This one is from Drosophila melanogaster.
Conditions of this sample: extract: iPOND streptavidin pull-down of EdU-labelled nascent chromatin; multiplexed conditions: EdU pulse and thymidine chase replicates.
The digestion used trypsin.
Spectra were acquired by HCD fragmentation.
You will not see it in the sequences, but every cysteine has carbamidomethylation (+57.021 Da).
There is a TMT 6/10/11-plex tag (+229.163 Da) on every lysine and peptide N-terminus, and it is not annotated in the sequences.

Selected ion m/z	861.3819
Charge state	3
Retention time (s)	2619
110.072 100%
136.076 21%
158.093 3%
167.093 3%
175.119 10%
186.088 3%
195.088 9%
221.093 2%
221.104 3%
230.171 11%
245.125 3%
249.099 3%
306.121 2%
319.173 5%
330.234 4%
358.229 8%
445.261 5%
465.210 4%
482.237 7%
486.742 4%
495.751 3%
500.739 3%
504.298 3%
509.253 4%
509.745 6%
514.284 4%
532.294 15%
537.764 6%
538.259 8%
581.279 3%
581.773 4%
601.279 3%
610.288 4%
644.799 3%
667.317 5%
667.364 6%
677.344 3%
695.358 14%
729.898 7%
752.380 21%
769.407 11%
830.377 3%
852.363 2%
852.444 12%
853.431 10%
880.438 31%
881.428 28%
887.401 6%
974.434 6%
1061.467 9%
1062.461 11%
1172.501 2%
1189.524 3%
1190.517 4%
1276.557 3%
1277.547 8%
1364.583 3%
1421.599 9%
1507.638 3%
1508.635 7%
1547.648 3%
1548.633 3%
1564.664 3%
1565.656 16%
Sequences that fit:
- QSSYGQHGSGSSQ[+0.9840]SSGYGQYGSR [probable, 90%]
Precursor error: -1.1 ppm
Matched intensity: 80%
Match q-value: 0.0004
Stretches of unproven order: G18-Q19, G21-S22
Ions assigned:
y1: 175.12
y3: 319.17
y4: 482.24
y6: 667.32
y7: 830.38
y8: 887.40
y9: 974.43
y10: 1061.47
y11: 1190.52
y12: 1277.55
y13: 1364.58
y14: 1421.60
y15: 1508.64
y16: 1565.66
b1: 358.23
b2: 445.26
b3: 532.29
b4: 695.36
b5: 752.38
b6: 880.44
b7^2: 509.25
b8^2: 537.76
b9^2: 581.28
y1-NH3: 158.09
y2-NH3: 245.13
y4-NH3: 465.21
y11-H2O: 1172.50
y16-H2O: 1547.65
y16-NH3: 1548.63
b3-H2O: 514.28
b4-H2O: 677.34
b7-NH3^2: 500.74
b10-NH3^2: 601.28
b11-NH3^2: 644.80
a1: 330.23
a3: 504.30
a4: 667.36
a6: 852.44
HG-CO internal: 167.09
GQ internal: 186.09
HG internal: 195.09
YG internal: 221.09
H immonium: 110.07
Y immonium: 136.08
cleaved tag: 230.17
y10 iso1: 1062.46